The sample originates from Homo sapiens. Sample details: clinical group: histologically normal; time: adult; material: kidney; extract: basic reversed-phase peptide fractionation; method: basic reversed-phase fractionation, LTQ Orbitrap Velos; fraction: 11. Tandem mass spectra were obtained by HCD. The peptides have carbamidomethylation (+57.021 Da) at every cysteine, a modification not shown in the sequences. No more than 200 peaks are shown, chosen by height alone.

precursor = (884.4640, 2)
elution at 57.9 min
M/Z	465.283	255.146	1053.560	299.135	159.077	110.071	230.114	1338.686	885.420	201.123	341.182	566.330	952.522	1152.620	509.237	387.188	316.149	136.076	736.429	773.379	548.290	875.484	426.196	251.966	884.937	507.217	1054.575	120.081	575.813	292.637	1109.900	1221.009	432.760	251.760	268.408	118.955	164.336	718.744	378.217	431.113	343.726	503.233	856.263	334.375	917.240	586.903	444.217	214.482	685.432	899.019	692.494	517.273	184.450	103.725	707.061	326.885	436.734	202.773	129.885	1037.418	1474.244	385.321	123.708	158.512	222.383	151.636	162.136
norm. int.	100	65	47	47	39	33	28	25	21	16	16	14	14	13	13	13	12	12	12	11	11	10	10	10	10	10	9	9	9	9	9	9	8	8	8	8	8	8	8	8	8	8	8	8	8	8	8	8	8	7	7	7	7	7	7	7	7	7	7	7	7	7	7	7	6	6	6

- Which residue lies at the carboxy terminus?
  V, that is, valine.

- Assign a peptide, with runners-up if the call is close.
  TGASIDAVTESGLTPLHV (0.99)

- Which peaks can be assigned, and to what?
  immonium H 110.07
b2 159.08
internal SI 201.12
b3 230.11
y2 255.15
b4-H2O 299.14
internal SID 316.15
internal ASID 387.19
y4 465.28
y5 566.33
y7 736.43
y10 1053.56
y11 1152.62
y13 1338.69